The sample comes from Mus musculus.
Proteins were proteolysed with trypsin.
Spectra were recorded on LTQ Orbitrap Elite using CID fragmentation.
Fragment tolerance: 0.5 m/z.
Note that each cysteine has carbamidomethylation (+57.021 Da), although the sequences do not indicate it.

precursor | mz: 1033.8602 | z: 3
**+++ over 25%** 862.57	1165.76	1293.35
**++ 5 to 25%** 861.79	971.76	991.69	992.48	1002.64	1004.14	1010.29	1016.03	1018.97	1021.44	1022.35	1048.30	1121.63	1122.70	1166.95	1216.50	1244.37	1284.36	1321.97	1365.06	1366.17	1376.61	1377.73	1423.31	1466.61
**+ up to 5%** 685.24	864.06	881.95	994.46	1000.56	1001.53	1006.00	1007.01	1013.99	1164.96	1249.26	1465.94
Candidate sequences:
  APSDSGPGTSFLGSDPAWASN[+0.9840]LFVPLPVRR | moderate, 70%
  other | very weak, 30%
Neutral mass: 3098.559 Da
Labelled peaks:
862.57 → y15^2+ or y24^3+
1002.64 → b21^2+
1010.29 → y29^3+
1165.76 → y21^2+
1216.50 → y22^2+
1293.35 → y24^2+
1321.97 → y25^2+
1365.06 → y26^2+
1376.61 → b15
1466.61 → y28^2+